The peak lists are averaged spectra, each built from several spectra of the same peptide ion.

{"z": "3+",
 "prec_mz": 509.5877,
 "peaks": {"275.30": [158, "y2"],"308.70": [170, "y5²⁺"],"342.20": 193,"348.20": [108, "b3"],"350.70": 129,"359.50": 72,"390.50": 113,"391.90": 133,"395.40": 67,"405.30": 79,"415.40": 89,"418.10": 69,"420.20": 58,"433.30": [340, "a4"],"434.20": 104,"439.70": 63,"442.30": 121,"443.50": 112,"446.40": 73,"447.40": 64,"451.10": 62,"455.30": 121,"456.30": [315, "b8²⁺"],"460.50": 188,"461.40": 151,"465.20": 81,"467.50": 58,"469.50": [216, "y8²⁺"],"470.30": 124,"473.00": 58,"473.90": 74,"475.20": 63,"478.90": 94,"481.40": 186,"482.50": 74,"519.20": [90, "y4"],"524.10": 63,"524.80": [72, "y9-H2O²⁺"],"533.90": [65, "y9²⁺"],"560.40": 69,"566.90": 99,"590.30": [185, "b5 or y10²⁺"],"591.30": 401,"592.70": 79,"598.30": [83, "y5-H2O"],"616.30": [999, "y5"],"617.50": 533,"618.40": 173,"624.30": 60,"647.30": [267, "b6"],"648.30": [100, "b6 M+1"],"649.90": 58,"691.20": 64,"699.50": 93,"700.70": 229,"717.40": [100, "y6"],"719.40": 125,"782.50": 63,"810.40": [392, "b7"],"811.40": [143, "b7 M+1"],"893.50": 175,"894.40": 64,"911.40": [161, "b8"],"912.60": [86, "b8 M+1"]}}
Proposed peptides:
1. E(pyro)VHIEGYTPEDKK (confident)
Mods: cyclisation to pyroglutamate on E1 | Chemical formula: C68H103N17O23 | Calculated monoisotopic mass: 1525.7413 Da | Share of listed intensity explained: 44% | Bond coverage: 8 of 12 | From protein: Probable Fe(2+)-trafficking protein (yggX, P0A8P3)

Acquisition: The biological source of the sample is Escherichia coli. Ion dissociation was performed by CID. The fragment scans are low resolution (about ±0.5 m/z).